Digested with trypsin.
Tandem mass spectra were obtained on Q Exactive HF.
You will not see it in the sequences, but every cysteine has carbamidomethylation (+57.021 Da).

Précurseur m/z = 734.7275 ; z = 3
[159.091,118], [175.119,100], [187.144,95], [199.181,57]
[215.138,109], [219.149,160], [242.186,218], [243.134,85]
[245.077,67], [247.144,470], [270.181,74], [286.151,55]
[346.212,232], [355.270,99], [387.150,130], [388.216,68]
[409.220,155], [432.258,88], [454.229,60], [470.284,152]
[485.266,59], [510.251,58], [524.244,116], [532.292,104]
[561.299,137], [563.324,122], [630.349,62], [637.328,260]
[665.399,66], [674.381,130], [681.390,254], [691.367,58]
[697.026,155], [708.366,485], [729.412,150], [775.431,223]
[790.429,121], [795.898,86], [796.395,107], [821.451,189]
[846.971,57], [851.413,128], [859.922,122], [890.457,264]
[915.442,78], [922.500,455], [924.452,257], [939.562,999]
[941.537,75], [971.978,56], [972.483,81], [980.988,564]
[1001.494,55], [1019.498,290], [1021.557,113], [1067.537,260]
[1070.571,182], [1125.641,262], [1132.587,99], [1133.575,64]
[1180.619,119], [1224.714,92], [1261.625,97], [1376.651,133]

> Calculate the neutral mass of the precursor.
Result 2201.161 Da; calc: (m/z − 1.00728) × 3.

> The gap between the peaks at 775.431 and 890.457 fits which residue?
It works out to 115.026, which fits aspartate (D) (residue mass 115.027).

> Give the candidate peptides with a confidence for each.
  LKLEQTLDELEDTLEREK: 0.90

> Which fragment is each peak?
242.186: b2; 355.270: b3; 388.216: y6++; 432.258: y3; 510.251: y8++; 561.299: y4; 674.381: y5; 697.026: y17+++; 775.431: y6; 795.898: y13++; 796.395: y13++ isotope; 851.413: y14-NH3++; 859.922: y14++; 890.457: y7; 915.442: y15-H2O++; 924.452: y15++; 941.537: b8; 971.978: y16-H2O++; 972.483: y16-NH3++; 980.988: y16++; 1001.494: y8-H2O; 1019.498: y8; 1070.571: b9; 1132.587: y9; 1261.625: y10; 1376.651: y11